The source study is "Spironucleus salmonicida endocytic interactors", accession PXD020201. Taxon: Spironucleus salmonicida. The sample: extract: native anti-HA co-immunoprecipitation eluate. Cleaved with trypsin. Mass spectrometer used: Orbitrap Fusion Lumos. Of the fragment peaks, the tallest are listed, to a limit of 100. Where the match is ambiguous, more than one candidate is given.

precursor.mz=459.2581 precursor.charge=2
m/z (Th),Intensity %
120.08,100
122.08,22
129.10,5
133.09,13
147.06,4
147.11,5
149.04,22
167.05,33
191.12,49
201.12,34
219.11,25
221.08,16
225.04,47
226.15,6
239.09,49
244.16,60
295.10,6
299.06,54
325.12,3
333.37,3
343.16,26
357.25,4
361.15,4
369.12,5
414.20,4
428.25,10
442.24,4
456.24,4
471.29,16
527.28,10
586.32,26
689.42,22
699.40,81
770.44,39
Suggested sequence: FAIDNLPK, 0.99
Mods: none; Theoretical neutral mass: 916.5018 Da; Precursor error: -0.2 ppm; Backbone bonds with an ion: 7 of 7; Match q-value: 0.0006; Organism: Spironucleus salmonicida; Measured neutral mass: 916.502 Da; Order not fixed by the main ion series: none
Ion assignments: 120.08 (F immonium) | 699.40 (y6+) | 244.16 (y2+) | 191.12 (a2+) | 770.44 (y7+) | 586.32 (y5+) | 343.16 (int. IDN) | 219.11 (b2+) | 471.29 (y4+) | 226.15 (y2-H2O+) | 129.10 (y1-H2O+) | 147.11 (y1+) | 456.24 (int. IDNL) | 414.20 (int. AIDN) | 357.25 (y3+)